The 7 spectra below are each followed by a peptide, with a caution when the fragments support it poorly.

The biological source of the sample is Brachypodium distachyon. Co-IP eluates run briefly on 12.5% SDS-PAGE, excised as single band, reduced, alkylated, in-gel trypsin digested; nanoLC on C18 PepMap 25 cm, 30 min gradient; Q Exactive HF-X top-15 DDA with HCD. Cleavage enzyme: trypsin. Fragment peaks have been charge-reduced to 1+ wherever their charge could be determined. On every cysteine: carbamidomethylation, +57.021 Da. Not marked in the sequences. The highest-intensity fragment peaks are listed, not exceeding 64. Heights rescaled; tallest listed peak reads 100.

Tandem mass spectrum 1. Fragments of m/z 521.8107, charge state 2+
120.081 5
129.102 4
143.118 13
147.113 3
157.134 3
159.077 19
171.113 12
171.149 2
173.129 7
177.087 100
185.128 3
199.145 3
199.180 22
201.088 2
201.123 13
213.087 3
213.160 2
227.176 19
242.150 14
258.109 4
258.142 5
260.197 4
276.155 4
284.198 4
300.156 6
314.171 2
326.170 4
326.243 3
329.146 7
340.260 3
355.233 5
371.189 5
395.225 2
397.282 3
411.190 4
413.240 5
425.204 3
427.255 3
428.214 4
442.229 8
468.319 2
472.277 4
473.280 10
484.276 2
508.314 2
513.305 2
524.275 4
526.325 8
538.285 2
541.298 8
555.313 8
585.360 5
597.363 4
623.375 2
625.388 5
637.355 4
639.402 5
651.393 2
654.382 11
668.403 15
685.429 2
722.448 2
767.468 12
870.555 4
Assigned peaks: {"y2 +TG": 177.087, "y3 +V": 276.155, "b2 +LL": 227.176, "b3 +L": 340.260, "b4 +Q": 468.319, "b5 +E": 597.363, "b6 +A": 668.403, "b7 +V": 767.468, "y2-H2O": 159.077, "y3-H2O": 258.142, "a2": 199.180, "int AV-CO": 143.118, "int AV": 171.113, "int VV-CO": 171.149, "int VT-CO": 173.129, "int VV": 199.145, "int EA": 201.088, "int VT": 201.123, "int LQ": 242.150, "int QE": 258.109, "int EAV": 300.156, "int QEA": 329.146, "int LLQ": 355.233, "int QEAV": 428.214, "int LQEA": 442.229, "int LLQE": 484.276}
Suggested sequence: LLLQEAVVTG
Estimated probability: 0.95
Matched intensity: 66%
Observed mass: 1041.607 Da

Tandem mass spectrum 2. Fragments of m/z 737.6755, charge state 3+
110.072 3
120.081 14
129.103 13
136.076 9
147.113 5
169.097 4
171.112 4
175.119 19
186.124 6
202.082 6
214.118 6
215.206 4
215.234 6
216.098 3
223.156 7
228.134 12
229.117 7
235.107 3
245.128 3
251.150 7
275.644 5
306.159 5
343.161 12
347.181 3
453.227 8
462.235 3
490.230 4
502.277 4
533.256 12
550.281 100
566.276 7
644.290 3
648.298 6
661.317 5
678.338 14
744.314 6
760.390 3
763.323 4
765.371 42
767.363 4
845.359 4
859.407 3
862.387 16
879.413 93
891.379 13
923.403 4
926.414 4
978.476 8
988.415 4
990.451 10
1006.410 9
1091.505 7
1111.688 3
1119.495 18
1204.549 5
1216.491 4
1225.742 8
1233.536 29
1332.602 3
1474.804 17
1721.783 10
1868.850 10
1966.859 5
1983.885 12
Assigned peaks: no assignments
Suggested sequence: no peptide assigned
Observed mass: 2210.005 Da

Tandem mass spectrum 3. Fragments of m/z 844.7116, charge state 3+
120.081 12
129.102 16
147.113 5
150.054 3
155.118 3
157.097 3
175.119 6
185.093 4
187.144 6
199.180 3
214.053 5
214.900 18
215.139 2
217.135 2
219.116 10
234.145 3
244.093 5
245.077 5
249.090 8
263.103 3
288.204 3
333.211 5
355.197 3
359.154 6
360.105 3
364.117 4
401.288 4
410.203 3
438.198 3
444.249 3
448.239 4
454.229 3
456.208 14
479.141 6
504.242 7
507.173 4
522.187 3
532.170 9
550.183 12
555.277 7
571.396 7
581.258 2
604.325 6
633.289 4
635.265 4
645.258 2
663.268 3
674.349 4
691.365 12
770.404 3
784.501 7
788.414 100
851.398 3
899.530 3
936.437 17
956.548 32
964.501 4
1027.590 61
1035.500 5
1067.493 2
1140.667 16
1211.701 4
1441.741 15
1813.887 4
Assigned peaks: {"y1 +K": 147.113, "y5": 504.242, "y7 +AV": 674.349, "y9 +FD": 936.437, "b2 +EN": 244.093, "y1-H2O": 129.102, "imm F": 120.081}
Suggested sequence: ENFEDMPEKYDVVFDAVGQGDK
Estimated probability: 0.85
Other possibilities: none of these - 0.15
Matched intensity: 12%
Observed mass: 2531.113 Da

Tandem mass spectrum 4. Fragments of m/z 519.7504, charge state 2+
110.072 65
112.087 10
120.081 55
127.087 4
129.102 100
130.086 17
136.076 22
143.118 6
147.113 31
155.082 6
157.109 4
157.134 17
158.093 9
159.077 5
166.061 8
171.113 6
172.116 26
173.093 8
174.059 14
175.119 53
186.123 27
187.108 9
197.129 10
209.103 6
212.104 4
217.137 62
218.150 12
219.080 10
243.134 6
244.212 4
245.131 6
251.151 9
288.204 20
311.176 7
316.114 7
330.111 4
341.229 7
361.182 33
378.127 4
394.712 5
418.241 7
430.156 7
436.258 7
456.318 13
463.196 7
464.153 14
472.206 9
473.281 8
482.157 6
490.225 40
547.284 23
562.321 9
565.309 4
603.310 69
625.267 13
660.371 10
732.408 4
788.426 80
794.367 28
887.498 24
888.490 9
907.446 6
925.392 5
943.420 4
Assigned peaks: {"y1 +K": 147.113, "y2 +A": 218.150, "y4 +AF": 436.258, "y7 +NDE": 794.367, "y8 +L": 907.446, "b2 +ML": 245.131, "y1-H2O": 129.102, "y1-NH3": 130.086, "y5-H2O": 547.284, "a2": 217.137, "int DEA": 316.114, "int NDEA": 430.156, "int LNDE": 472.206, "imm F": 120.081}
Suggested sequence: MLNDEAFAK
Estimated probability: 0.95
Matched intensity: 33%
Observed mass: 1037.486 Da

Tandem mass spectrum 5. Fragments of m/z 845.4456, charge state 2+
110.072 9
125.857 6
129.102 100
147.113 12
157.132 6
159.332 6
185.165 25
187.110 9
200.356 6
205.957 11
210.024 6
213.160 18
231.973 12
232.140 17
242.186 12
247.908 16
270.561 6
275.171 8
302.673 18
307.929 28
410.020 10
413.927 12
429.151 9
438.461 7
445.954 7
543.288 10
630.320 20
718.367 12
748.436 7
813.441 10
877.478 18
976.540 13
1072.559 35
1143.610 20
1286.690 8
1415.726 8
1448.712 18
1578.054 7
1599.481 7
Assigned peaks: no assignments
Suggested sequence: no confident match
Observed mass: 1688.877 Da

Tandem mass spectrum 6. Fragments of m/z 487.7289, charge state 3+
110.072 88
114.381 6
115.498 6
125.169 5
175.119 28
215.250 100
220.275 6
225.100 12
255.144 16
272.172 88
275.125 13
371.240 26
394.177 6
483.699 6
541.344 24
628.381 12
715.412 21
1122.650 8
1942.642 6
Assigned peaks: no assignments
Suggested sequence: no confident match
Observed mass: 1460.165 Da

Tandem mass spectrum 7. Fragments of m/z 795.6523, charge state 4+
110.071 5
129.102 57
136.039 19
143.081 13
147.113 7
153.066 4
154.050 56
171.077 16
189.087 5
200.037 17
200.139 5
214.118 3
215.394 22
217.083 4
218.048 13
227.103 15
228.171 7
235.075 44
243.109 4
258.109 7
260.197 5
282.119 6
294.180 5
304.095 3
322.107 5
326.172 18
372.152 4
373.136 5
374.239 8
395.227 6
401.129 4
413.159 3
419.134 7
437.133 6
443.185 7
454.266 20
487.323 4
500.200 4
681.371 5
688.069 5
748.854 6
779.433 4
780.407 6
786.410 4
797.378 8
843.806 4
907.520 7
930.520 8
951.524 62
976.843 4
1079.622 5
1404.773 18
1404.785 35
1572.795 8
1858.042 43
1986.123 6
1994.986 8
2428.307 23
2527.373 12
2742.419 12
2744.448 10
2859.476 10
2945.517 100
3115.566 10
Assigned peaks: no assignments
Suggested sequence: no confident match
Observed mass: 3178.580 Da